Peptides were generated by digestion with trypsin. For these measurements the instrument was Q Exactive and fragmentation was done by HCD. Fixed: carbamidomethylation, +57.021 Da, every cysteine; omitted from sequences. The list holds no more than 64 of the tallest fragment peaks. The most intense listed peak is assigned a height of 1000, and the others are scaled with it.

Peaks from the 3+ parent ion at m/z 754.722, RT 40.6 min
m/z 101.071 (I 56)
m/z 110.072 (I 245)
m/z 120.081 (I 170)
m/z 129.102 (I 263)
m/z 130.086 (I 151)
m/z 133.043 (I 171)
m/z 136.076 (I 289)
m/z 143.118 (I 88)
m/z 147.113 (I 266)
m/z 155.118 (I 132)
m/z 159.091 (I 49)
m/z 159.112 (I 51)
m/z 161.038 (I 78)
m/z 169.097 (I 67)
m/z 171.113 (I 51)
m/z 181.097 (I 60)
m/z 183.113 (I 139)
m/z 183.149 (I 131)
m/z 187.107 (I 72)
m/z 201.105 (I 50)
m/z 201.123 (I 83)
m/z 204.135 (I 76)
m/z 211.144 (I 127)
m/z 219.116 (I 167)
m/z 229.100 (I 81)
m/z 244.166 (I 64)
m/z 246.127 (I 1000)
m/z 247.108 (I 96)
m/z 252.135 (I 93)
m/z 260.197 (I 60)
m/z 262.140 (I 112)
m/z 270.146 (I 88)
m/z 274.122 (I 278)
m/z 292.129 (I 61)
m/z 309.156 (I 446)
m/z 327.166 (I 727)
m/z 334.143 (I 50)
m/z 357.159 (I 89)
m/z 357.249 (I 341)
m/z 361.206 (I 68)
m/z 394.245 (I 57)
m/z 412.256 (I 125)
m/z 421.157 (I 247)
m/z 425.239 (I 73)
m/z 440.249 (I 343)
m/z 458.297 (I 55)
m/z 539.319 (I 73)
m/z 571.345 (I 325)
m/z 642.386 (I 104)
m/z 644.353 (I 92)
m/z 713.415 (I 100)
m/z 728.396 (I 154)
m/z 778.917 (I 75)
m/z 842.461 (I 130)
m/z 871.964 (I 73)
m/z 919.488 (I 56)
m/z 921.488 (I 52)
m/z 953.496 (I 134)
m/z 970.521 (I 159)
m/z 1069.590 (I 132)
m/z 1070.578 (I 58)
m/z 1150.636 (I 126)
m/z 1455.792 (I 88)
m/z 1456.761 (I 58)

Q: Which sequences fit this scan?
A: {"CIM[+15.9949]VSVTPAHSLDYTLTPLK": "99%"}

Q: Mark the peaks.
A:
mz,ion
110.072,H immonium
129.102,y1-H2O
130.086,y1-NH3
133.043,a1
136.076,Y immonium
147.113,y1
246.127,a2
252.135,internal TPA-H2O
260.197,y2
270.146,internal TPA
274.122,b2
334.143,internal M[+15.9949]VS
357.159,b3-CH4SO
357.249,y3
421.157,b3
458.297,y4
644.353,y11++
728.396,y13++
778.917,y14++
871.964,y16++
1150.636,y10
1455.792,y13

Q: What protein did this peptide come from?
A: Alpha-2-macroglobulin (LOC106580921, A0A1S3NRT6), residues 836 to 855.

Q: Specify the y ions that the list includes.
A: y1, y2, y3, y4, y10, y11, y13, y14 and y16.